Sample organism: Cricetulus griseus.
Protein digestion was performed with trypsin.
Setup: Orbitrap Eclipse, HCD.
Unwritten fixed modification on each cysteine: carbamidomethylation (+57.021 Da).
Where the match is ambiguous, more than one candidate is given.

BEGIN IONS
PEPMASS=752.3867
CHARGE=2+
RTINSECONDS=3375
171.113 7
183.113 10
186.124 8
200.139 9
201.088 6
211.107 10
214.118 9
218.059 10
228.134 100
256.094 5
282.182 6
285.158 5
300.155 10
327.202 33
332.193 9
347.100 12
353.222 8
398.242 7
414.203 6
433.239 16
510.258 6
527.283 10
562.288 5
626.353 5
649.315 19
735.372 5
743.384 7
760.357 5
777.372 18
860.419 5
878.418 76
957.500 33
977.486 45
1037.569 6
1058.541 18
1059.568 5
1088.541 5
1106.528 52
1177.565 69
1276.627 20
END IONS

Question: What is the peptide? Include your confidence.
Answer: LNVAEVTQSETGQK (prob. 99%)

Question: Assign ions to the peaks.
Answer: 171.113 internal VA; 186.124 internal NV-28; 200.139 a2; 201.088 internal AE; 211.107 b2-17; 214.118 internal NV; 228.134 b2; 300.155 internal VAE; 327.202 b3; 332.193 y3; 398.242 b4; 433.239 y4; 510.258 b5-17; 527.283 b5; 562.288 y5; 626.353 b6; 649.315 y6; 743.384 parent-18^2; 777.372 y7; 860.419 y8-18; 878.418 y8; 977.486 y9; 1106.528 y10; 1177.565 y11; 1276.627 y12